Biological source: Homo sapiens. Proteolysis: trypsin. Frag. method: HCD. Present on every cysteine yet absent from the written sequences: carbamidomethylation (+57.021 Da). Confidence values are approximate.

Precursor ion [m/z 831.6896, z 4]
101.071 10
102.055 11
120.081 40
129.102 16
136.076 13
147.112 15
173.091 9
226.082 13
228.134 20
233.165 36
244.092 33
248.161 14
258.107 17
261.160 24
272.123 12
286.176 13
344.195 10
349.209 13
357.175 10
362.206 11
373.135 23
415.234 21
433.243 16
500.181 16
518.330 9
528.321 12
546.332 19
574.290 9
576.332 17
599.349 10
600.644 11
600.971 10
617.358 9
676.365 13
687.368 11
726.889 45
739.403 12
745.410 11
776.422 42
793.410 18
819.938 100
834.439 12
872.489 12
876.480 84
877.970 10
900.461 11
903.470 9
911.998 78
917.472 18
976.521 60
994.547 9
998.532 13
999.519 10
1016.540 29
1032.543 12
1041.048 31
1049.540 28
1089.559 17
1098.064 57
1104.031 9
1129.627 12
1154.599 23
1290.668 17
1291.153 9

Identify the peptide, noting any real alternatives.
- FLTALAQDGVINEEALSVTELDRVYGGLTTK | very strong

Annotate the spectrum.
101.071: immonium Q, 102.055: immonium E, 120.081: immonium F, 129.102: y1-H2O, 136.076: immonium Y, 147.112: y1, 173.091: internal TA, 228.134: internal IN, 233.165: a2, 244.092: internal QD, 248.161: y2, 261.160: b2, 272.123: internal DGV, 286.176: internal LTA, 344.195: b3-H2O, 349.209: y3, 357.175: internal INE, 362.206: b3, 373.135: internal NEE, 415.234: b4-H2O, 433.243: b4, 518.330: a5, 528.321: b5-H2O, 546.332: b5, 576.332: y6, 599.349: b6-H2O, 617.358: b6, 676.365: y12²⁺, 726.889: y13²⁺, 739.403: y7, 776.422: y14²⁺, 819.938: y15²⁺, 876.480: y16²⁺, 911.998: y17²⁺, 917.472: b9, 976.521: y18²⁺, 998.532: b10-H2O, 999.519: b10-NH3, 1016.540: b10, 1041.048: y19²⁺, 1089.559: y20-NH3²⁺, 1098.064: y20²⁺, 1129.627: b11, 1154.599: y21²⁺

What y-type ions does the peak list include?
y1, y2, y3, y6, y7, y12, y13, y14, y15, y16, y17, y18, y19, y20 and y21.

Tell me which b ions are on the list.
b2, b3, b4, b5, b6, b9, b10 and b11.